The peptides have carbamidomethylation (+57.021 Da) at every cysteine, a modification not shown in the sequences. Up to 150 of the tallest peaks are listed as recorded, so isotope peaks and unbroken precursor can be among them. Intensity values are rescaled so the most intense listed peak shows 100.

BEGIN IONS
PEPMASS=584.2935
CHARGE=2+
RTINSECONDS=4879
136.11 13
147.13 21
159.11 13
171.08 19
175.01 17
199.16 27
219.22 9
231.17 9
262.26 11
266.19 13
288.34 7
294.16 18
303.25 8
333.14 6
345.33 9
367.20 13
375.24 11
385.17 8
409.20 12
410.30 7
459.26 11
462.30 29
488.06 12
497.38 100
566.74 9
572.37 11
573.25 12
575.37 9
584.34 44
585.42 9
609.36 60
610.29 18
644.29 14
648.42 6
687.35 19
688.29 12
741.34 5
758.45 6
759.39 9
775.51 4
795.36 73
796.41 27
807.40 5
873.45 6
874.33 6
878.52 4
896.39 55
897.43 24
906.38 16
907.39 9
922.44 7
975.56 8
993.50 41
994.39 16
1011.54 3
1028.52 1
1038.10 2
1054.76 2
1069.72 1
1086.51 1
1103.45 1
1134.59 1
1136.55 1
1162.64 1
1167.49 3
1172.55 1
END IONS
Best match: SSPTWFSLSR, probability 99%
Modifications: none
Formula: C53H78N14O16
Calculated monoisotopic mass: 1166.5720 Da
Mass error: +0.4 ppm
Share of listed intensity explained: 56%
From protein: Sodium/potassium-transporting ATPase subunit alpha (atp1a2a, Q9DGL5)
Taxon: Danio rerio
Observed mass: 1166.572 Da
Peaks accounted for: a2 147.13; W immonium 159.11; b2 or y1 175.01; y3 375.24; y4 462.30; y8 2+ 497.38; prec-H2O 2+ 575.37; y5 609.36; y5 isotope 610.29; y6 795.36; y6 isotope 796.41; y7 896.39; y7 isotope 897.43; b8 906.38; b8 isotope 907.39; y8 993.50; y8 isotope 994.39

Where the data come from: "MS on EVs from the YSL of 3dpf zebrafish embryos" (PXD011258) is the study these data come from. Sample origin: Danio rerio. Conditions of this sample: material: extracellular vesicles. Digested with trypsin. Measured on LTQ Orbitrap (HCD). Fragment tolerance: 0.5 m/z.